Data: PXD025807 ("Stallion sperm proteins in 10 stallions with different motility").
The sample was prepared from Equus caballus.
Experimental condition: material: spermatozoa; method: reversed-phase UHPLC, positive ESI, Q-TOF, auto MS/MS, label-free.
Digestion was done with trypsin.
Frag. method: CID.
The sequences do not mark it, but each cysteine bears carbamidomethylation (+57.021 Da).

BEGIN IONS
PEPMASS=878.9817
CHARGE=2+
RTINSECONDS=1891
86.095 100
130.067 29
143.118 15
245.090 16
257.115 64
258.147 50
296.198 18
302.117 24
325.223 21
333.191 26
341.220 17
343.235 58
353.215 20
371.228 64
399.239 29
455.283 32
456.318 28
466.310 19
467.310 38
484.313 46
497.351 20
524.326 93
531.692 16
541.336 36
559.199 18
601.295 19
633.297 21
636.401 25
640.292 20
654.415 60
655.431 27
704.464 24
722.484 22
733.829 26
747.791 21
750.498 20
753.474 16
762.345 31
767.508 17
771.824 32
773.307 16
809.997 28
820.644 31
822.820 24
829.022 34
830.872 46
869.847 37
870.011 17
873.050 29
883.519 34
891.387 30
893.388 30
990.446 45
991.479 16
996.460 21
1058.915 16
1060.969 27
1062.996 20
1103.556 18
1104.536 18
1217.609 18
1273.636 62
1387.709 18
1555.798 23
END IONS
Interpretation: LGSLIGLLVEEGQDWK (very high)
Modifications: none; Backbone bonds with an ion: 10 of 15; Source protein: Dihydrolipoamide acetyltransferase component of pyruvate dehydrogenase complex (PDHX, A0A3Q2H4F7); Measured neutral mass: 1755.949 Da
What each peak is: 86.095 imm(L/I), 143.118 a2, 258.147 b3, 333.191 y2, 343.235 a4, 353.215 b4-H2O, 371.228 b4, 455.283 LLVE internal, 456.318 a5, 466.310 b5-H2O, 484.313 b5, 541.336 b6, 633.297 y5, 636.401 b7-H2O, 654.415 b7, 762.345 y6, 767.508 b8, 891.387 y7, 990.446 y8, 1103.556 y9, 1273.636 y11